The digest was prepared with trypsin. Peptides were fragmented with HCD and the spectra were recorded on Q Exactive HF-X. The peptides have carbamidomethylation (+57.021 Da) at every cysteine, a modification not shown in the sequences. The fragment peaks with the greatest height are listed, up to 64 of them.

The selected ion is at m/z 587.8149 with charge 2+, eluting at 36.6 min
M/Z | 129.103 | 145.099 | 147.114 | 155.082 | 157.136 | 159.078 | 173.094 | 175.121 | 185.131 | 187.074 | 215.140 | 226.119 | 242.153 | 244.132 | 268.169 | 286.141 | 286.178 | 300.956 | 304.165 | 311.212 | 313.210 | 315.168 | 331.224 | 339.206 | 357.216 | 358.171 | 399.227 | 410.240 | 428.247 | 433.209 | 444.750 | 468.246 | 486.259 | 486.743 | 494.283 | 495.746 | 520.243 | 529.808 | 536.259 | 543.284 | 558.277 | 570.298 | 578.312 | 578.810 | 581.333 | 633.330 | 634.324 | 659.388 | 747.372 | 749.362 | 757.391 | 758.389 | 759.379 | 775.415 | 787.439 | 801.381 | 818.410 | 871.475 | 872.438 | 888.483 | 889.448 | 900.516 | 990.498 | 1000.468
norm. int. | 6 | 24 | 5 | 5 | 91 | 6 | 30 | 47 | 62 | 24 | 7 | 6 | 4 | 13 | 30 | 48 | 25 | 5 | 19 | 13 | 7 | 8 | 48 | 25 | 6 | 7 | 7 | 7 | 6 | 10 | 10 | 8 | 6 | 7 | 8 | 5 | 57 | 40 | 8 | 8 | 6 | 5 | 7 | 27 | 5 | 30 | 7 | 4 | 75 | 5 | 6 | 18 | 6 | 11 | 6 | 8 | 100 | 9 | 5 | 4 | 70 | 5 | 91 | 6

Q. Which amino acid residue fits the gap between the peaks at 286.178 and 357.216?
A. The spacing of 71.038 matches alanine (A), whose residue mass is 71.037.

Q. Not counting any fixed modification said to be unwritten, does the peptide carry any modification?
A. No modification to report.

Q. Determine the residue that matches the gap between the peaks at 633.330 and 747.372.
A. Taking the difference yields 114.042, in agreement with asparagine (N), residue mass 114.043.

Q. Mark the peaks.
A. 175.121 = y1 +R, 304.165 = y2 +E, 433.209 = y3 +E, 520.243 = y4 +S, 633.330 = y5 +L, 747.372 = y6 +N, 818.410 = y7 +A, 889.448 = y8 +A, 990.498 = y9 +T, 185.131 = b2 +AL, 286.178 = b3 +T, 357.216 = b4 +A, 801.381 = y7-NH3, 486.743 = y9-H2O++, 543.284 = y10-H2O++, 268.169 = b3-H2O, 339.206 = b4-H2O, 157.136 = a2, 578.810 = p-H2O++, 145.099 = internal-TA-CO, 155.082 = internal-TA-H2O, 173.094 = internal-TA, 215.140 = internal-LT, 226.119 = internal-TAA-H2O, 244.132 = internal-TAA, 315.168 = internal-NLS

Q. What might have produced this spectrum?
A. ALTAANLSEER
Confidence: high, 99%
Probable co-eluting peptide: DAVISIEDRR (2+, m/z 587.32): 187.074 = b2, 286.141 = b3, 331.224 = y2, 399.227 = b4, 486.259 = b5, 775.415 = y6